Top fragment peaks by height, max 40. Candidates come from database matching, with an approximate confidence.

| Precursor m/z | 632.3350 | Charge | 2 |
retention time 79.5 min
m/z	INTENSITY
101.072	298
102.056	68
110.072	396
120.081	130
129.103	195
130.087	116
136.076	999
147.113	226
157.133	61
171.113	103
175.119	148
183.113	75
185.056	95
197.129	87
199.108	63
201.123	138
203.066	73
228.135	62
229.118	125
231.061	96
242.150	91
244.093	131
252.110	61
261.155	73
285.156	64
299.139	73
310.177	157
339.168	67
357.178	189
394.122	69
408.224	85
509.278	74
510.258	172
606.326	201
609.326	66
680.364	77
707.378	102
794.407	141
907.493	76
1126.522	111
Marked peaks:
147.11 y1 +K
310.18 y2 +Y
510.26 y4 +AE
609.33 y5 +V
680.36 y6 +A
794.41 y7 +N
907.49 y8 +I
229.12 b2 +LN[Deamidated]
357.18 b3 +Q
129.10 y1-H2O
130.09 y1-NH3
509.28 y9-H2O^2
339.17 b3-H2O
201.12 a2
171.11 internal-AV
228.14 internal-IN
242.15 internal-QI
244.09 internal-N[Deamidated]Q
285.16 internal-NAV
101.07 Q immonium
102.06 E immonium
136.08 Y immonium
Proposed peptide: LN[Deamidated]QINAVAEYK, probability 95%
Elemental formula: C56H90N14O19 | Monoisotopic mass: 1262.6507 Da | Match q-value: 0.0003 | Neutral mass: 1262.655 Da

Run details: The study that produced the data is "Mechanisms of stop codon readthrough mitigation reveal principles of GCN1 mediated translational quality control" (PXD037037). Species in the dataset: Caenorhabditis elegans and Homo sapiens. Digestion protease: trypsin. Data were collected with HCD fragmentation on Q Exactive HF.